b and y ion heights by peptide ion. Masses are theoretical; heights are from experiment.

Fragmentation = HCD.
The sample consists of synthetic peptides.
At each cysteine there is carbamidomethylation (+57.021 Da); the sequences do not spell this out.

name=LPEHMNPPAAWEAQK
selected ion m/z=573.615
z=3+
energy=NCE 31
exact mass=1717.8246
m/z	Int.	label
147.113	18	y1
211.144	5	b2
275.171	5	y2
346.208	17	y3
361.668	34	b6++
410.195	24	b7++
450.732	27	y8++
458.721	6	b8++
475.251	23	y4
477.246	7	b4
499.259	91	y9++
608.286	6	b5
661.330	35	y5
722.329	100	b6
732.367	38	y6
803.405	65	y7
900.457	65	y8
987.472	4	b9
997.510	35	y9
//

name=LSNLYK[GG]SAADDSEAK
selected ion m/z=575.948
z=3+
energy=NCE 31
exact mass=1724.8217
m/z	Int.	label
147.113	13	y1
201.123	25	b2
218.150	23	y2
315.166	41	b3
347.193	4	y3
368.161	2	y7++
428.250	12	b4
434.225	20	y4
549.251	22	y5
568.265	24	y10++
591.314	9	b5
649.797	38	y11++
664.278	46	y6
706.339	16	y12++
735.316	76	y7
754.847	4	b13++
763.360	7	y13++
806.353	40	y8
806.876	14	y14++
893.385	100	y9
1135.523	18	y10
1298.586	6	y11
//

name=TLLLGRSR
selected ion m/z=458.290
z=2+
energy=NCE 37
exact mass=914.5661
m/z	Int.	label
175.119	23	y1
215.139	100	b2
238.140	3	y4++
262.151	10	y2
294.682	11	y5++
328.223	16	b3
351.224	41	y6++
407.767	35	y7++
418.252	2	y3
475.274	22	y4
588.358	30	y5
654.430	4	b6
701.442	30	y6
741.462	2	b7
814.526	1	y7
//

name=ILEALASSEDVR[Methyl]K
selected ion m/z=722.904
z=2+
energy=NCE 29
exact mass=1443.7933
m/z	Int.	label
147.113	2	y1
227.175	32	b2
317.230	4	y2
356.218	27	b3
416.298	21	y3
417.719	2	y7++
427.255	55	b4
453.238	2	y8++
509.780	6	y9++
531.325	6	y4
540.339	15	b5
545.299	17	y10++
609.820	43	y11++
611.376	10	b6
649.851	2	b12++
660.367	8	y5
666.362	25	y12++
698.408	2	b7
747.400	25	y6
834.432	74	y7
905.469	100	y8
1018.553	41	y9
1089.590	28	y10
1218.632	35	y11
1331.717	2	y12
//

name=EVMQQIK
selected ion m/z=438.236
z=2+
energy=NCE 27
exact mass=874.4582
m/z	Int.	label
147.113	24	y1
229.118	10	b2
258.661	1	y4++
260.197	13	y2
324.181	32	y5++
373.715	2	y6++
388.255	22	y3
516.314	48	y4
647.354	100	y5
746.423	5	y6
//

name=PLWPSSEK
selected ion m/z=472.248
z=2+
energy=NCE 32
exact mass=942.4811
m/z	Int.	label
147.113	11	y1
211.144	52	b2
276.155	4	y2
363.187	12	y3
367.179	1	y6++
397.223	8	b3
450.219	12	y4
547.272	100	y5
733.352	69	y6
846.436	18	y7
//

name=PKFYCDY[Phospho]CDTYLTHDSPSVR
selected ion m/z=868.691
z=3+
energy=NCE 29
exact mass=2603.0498
m/z	Int.	label
175.119	9	y1
226.155	56	b2
373.223	36	b3
399.199	58	y7++
449.723	40	y8++
458.272	29	y4
506.265	30	y9++
536.287	11	b4
545.304	62	y5
587.796	8	y10++
638.320	28	y11++
660.331	69	y6
665.219	7	b9++
696.317	6	b5
715.743	18	b10++
797.390	59	y7
811.344	21	b6
897.364	28	y14++
898.438	100	y8
954.877	19	y15++
1011.522	41	y9
1030.384	7	b15++
1034.892	24	y16++
1054.374	6	b7
1116.424	68	y17++
1174.585	9	y10
1189.958	75	y18++
1329.432	35	b9
1430.479	9	b10
1593.543	7	b11
//

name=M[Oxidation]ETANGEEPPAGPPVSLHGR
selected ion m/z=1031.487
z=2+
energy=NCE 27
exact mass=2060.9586
m/z	Int.	label
232.140	14	y2
277.085	8	b2
369.199	12	y3
378.133	5	b3
449.170	5	b4
563.213	7	b5
569.315	7	y5
592.830	29	y12++
749.277	5	b7
862.489	22	y8
878.320	19	b8
893.448	8	y18++
919.511	19	y9
1087.601	11	y11
1184.653	100	y12
1313.696	14	y13
1442.739	3	y14
1499.760	8	y15
1613.803	5	y16
//

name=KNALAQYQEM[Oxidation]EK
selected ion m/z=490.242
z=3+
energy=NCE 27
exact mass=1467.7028
m/z	Int.	label
147.113	11	y1
249.655	10	b5++
276.155	5	y2
313.685	8	b6++
314.182	21	b3
340.650	5	y5++
395.216	6	b7++
422.181	14	y6++
423.191	12	y3
427.266	51	b4
498.303	52	b5
552.233	64	y4
626.362	100	b6
680.292	59	y5
789.425	19	b7
843.355	62	y6
//

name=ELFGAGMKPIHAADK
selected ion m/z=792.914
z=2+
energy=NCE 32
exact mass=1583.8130
m/z	Int.	label
147.113	14	y1
243.134	55	b2
262.140	24	y2
333.177	29	y3
390.202	2	b3
404.214	39	y4
440.256	3	y8++
447.224	5	b4
505.776	8	y9++
518.261	4	b5
534.287	8	y10++
541.273	40	y5
569.805	11	y11++
575.282	7	b6
591.310	3	b11++
598.316	37	y12++
626.829	6	b12++
654.357	4	y6
662.348	3	b13++
671.850	68	y13++
706.323	6	b7
719.861	15	b14++
728.392	12	y14++
751.410	100	y7
879.505	30	y8
931.471	4	b9
1010.545	20	y9
1044.555	6	b10
1067.567	52	y10
1138.604	16	y11
1181.614	11	b11
1195.625	47	y12
1252.651	7	b12
1323.688	4	b13
1342.694	30	y13
1438.715	3	b14
//

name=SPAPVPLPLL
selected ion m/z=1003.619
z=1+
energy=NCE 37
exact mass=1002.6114
m/z	Int.	label
185.092	22	b2
245.186	16	y2
256.129	31	b3
342.239	100	y3
353.182	33	b4
452.250	17	b5
455.323	8	y4
549.303	3	b6
552.376	9	y5
662.387	3	b7
//